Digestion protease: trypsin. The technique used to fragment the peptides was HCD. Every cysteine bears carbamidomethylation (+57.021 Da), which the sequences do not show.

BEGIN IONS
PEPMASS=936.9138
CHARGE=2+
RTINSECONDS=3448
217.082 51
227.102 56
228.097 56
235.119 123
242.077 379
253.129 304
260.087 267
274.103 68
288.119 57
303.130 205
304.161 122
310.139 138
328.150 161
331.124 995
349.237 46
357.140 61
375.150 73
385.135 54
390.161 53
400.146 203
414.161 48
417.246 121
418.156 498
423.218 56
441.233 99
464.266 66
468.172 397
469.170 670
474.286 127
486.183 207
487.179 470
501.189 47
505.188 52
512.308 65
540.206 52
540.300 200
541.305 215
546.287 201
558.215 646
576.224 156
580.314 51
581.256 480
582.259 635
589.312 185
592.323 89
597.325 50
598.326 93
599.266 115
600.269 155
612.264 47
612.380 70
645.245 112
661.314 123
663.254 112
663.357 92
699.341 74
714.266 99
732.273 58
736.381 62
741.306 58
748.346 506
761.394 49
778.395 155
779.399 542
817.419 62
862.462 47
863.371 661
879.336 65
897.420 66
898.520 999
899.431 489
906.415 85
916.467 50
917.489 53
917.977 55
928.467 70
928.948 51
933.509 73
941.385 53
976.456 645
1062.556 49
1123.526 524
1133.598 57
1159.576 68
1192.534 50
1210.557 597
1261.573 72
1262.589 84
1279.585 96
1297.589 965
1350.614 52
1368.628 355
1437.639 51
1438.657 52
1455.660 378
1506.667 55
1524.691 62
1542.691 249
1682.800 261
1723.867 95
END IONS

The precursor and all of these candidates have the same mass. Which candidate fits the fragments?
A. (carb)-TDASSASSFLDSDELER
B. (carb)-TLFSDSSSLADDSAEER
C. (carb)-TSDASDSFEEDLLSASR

It's A: (carb)-TDASSASSFLDSDELER. Ion types: b and y; matched: 19 for A, 1 for B and 4 for C.

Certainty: 0.90
Peak annotations: b2-H2O = 242.08, b2 = 260.09, internal DAS = 274.10, a3 = 303.13, y2 = 304.16, b3 = 331.12, a4 = 390.16, b4-H2O = 400.15, y3 = 417.25, b4 = 418.16, b5-H2O = 487.18, b5 = 505.19, y4 = 546.29, b6-H2O = 558.22, b6 = 576.22, b7-H2O = 645.25, y5 = 661.31, b7 = 663.25, b8-H2O = 732.27, y6 = 748.35, y7 = 863.37, y8 = 976.46, y9 = 1123.53, y10 = 1210.56, y11-H2O = 1279.59, y11 = 1297.59, y12-H2O = 1350.61, y12 = 1368.63, y13-H2O = 1437.64, y13 = 1455.66, y14-H2O = 1524.69, y14 = 1542.69